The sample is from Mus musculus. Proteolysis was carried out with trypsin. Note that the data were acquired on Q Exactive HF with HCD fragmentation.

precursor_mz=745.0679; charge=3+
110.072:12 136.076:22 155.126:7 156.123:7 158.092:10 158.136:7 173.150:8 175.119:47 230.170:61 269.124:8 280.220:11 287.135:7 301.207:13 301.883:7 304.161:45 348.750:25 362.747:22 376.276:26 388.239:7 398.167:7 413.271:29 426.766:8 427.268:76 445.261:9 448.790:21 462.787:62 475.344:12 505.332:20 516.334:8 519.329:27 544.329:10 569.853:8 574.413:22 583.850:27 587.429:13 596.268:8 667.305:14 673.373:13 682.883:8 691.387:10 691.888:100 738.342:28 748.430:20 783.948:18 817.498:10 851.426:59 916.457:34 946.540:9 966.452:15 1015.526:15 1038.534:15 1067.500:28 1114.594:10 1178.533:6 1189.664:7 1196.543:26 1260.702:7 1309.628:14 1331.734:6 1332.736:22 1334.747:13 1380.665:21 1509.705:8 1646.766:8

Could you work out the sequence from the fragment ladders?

Precursor at m/z 745.0679 and 3+, hence neutral mass 2232.182 Da.

Reading the y ions from the C-terminus, with water plus a proton (19.018) as the start:
y1 175.119: +156.101 = R
y2 304.161: +129.042 = E
y4 596.268: +292.107 = maybe E + Y; order not shown
y5 667.305: +71.037 = A
y6 738.342: +71.037 = A
y7 851.426: +113.084 = L/I
y8 966.452: +115.026 = D
y9 1067.500: +101.048 = T
y10 1196.543: +129.043 = E
y11 1309.628: +113.085 = L/I
y12 1380.665: +71.037 = A
y13 1509.705: +129.040 = E
y14 1646.766: +137.061 = H
From the final y ion to the whole peptide (MH+): 586.42 = K(+229.16) with the terminal +229.16

Combined: (tmt)-K(tmt)HEALETDLAA<gap 292.107>ER. These steps give only the mass of each gap. L is written for L/I.

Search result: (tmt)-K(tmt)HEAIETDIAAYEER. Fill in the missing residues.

YE accounts for the 292.107 gap (calc. 292.106).
The whole peptide comes to 2232.179 Da, against 2232.182 measured.

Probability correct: 99%
Identified fragments:
y1: 175.12
y2: 304.16
y4: 596.27
y5: 667.31
y6: 738.34
y7: 851.43
y8: 966.45
y9: 1067.50
y10: 1196.54
y11: 1309.63
y12: 1380.67
y13: 1509.71
y14: 1646.77
b1: 587.43
b2 2+: 362.75
b3 2+: 427.27
b4 2+: 462.79
b5 2+: 519.33
b6 2+: 583.85
b8 2+: 691.89
b9 2+: 748.43
b10 2+: 783.95
y1-NH3: 158.09
y2-NH3: 287.14
y10-H2O: 1178.53
b8-H2O 2+: 682.88
imm H: 110.07
imm Y: 136.08
tag ion: 230.17